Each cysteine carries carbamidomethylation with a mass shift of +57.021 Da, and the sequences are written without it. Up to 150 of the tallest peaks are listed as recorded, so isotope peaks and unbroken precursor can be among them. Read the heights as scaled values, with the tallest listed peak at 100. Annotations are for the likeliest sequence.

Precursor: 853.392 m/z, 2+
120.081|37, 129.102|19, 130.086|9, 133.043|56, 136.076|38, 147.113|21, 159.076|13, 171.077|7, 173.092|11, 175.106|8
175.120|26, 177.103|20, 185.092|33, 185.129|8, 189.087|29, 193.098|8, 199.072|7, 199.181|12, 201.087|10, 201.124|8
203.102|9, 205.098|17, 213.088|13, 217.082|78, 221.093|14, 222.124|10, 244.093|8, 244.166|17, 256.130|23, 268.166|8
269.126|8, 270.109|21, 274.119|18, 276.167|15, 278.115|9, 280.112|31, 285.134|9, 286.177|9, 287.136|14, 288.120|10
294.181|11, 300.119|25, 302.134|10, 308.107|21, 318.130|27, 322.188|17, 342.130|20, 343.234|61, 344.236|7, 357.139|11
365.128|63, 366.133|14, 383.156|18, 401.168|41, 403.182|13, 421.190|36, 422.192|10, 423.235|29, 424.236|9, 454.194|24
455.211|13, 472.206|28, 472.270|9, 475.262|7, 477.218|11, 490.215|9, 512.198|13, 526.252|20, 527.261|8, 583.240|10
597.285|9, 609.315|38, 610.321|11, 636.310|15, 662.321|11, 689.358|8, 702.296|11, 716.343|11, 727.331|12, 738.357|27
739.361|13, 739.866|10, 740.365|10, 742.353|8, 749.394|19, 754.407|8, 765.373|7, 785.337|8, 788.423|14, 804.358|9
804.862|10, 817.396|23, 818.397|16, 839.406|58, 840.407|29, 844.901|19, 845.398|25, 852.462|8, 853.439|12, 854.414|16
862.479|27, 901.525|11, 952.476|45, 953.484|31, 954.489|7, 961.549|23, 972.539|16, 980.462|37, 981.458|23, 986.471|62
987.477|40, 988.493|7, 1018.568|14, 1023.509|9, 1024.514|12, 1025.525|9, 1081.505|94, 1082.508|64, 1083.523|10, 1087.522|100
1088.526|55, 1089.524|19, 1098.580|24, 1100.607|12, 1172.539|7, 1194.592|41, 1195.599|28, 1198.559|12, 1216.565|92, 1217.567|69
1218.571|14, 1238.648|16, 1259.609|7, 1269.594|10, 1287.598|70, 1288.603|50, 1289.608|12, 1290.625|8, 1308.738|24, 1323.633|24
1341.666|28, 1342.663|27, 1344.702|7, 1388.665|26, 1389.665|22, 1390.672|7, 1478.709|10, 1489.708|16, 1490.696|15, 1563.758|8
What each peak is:
Imm-F 120.081
y1 175.120
a2 189.087
b2-H2O 199.072
b2 217.082
b3-H2O 300.119
int. TAE 302.134
b3 318.130
y2 322.188
b4-H2O 401.168
int. ETTA 403.182
y3 423.235
y3 iso1 424.236
b5-H2O 472.206
b5 490.215
y4 609.315
y4 iso1 610.321
b7-H2O 702.296
y5 738.357
y5 iso1 739.361
y5 iso2 740.365
y6 839.406
y6 iso1 840.407
y7 986.471
y7 iso1 987.477
y8 1087.522
y8 iso1 1088.526
y8 iso2 1089.524
y9-H2O 1198.559
y9 1216.565
y9 iso1 1217.567
y9 iso2 1218.571
y10-H2O 1269.594
y10 1287.598
y10 iso1 1288.603
y10 iso2 1289.608
y12 1489.708
Suggested sequence: SETTAETFTEWTFR (confidence 99%)
Formula: C76H108N18O27; Theoretical neutral mass: 1704.7631 Da; From protein: Sodium channel regulatory subunit beta-1 (Scn1b, P97952); Position in protein: 47-60; Taxon: Mus musculus; Neutral mass: 1704.769 Da

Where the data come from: Material from Mus musculus was analysed. Digestion protease: trypsin. Acquisition details: instrument Q Exactive, fragmentation HCD.